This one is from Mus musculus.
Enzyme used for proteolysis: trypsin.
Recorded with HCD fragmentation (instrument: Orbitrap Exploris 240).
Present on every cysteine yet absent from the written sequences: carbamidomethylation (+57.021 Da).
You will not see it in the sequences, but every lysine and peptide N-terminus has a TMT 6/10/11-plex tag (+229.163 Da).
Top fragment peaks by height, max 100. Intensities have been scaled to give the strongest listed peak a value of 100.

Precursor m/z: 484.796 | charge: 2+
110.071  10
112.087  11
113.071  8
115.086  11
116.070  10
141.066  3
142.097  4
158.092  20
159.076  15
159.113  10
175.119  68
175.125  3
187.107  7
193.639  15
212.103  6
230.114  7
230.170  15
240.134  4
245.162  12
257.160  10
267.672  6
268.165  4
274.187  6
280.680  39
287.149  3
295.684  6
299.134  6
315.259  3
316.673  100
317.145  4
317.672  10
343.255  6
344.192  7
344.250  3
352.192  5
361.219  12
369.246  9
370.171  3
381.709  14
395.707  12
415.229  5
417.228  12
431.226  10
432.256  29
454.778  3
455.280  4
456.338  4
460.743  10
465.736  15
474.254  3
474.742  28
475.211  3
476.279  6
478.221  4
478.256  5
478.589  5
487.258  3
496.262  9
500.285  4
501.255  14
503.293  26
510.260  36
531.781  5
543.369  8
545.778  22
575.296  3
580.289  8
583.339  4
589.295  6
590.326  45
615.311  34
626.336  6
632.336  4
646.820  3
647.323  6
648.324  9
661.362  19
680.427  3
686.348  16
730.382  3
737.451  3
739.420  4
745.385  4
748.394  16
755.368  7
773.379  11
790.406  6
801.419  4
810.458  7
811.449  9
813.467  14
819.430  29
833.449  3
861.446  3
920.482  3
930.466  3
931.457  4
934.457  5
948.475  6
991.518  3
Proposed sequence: LLSHGGR (prob. 90%)
Formula: C39[13C]4H74N13[15N]O11; Matched intensity: 15%; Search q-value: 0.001; From protein: Quinone oxidoreductase (Cryz, P47199); Measured neutral mass: 967.577 Da
Peak annotations: 175.119 y1 +R, 626.336 y6, 343.255 b1 +L, 456.338 b2 +L, 543.369 b3 +S, 680.427 b4 +H, 737.451 b5 +G, 158.092 y1-NH3, 315.259 a1, 476.279 parent-NH3++, 110.071 imm H, 112.087 imm R-NH3, 230.170 intact tag
Probably co-isolated: RMDASASAASVR, 3+, precursor 484.26. Ions: 274.187 y2, 361.219 y3, 432.256 y4, 503.293 y5, 590.326 y6, 632.336 b3, 661.362 y7, 748.394 y8, 790.406 b5, 819.430 y9, 861.446 b6, 934.457 y10, 948.475 b7